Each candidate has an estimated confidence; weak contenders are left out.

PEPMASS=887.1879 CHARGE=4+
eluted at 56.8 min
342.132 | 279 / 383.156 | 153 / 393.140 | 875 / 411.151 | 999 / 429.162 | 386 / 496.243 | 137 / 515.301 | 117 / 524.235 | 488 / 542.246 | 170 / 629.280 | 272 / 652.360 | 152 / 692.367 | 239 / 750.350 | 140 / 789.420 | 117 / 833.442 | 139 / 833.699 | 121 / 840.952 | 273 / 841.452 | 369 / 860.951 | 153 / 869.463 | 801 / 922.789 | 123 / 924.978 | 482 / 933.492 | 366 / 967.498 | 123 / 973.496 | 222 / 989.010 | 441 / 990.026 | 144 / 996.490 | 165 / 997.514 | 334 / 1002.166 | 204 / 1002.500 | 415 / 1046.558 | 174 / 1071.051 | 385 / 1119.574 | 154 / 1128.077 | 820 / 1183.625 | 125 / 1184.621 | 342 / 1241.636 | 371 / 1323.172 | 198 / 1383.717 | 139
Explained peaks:
515.30: y4
652.36: y5
789.42: y6
1046.56: y9
1183.63: y10
1383.72: y12
692.37: y12^2
840.95: y15^2
869.46: y16^2
933.49: y17^2
997.51: y18^2
1071.05: y19^2
1128.08: y20^2
1184.62: y21^2
1241.64: y22^2
1323.17: y23^2
1002.17: y27^3
342.13: b3
429.16: b4
542.25: b5
629.28: b6
860.95: y16-NH3^2
924.98: y17-NH3^2
989.01: y18-NH3^2
1119.57: y20-NH3^2
411.15: b4-H2O
524.24: b5-H2O
841.45: y15^2 13C
1002.50: y27^3 13C
Best hit: [-17.0265]-QETSLSGSQYNINFQQGPSISLHSGLHHRPDK
Confidence in the match: 99%
Formula: C153H233N47O51
Source protein: Cyclin-T2 (CCNT2, O60583)
Position in protein: 368-399
Measured neutral mass: 3544.722 Da

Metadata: Species: Homo sapiens. Experimental condition: strain: U2OS; treatment: hydroxyurea; time: 24 h; extract: His10-SUMO-2 conjugate purification (denaturing). The digestion used trypsin. Peptides were fragmented with HCD.